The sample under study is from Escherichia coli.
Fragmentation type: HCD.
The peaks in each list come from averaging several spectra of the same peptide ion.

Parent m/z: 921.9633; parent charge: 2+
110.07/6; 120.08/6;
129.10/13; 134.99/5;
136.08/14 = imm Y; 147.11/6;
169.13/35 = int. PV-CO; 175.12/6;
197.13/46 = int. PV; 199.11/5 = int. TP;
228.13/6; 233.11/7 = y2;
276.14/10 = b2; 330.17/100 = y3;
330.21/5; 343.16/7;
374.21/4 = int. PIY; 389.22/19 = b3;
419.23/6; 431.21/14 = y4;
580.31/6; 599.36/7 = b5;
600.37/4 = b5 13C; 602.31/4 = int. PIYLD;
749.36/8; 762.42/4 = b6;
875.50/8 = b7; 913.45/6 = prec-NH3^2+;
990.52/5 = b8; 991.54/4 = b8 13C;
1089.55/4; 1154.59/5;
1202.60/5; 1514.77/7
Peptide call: M[Oxidation]KLPIYLDYSATTPVD
Probability: 99%
Next best: none
Modified residues: oxidation on M1
Calculated mass: 1841.9121 Da
Explained intensity: 74%
Backbone bonds with an ion: 9 of 15
From protein: Cysteine desulfurase IscS (iscS, P0A6B7)
Protein's organism: Escherichia coli
Residues whose order the peaks leave open: M1-K2, P4-I5, Y9-T12, V15-D16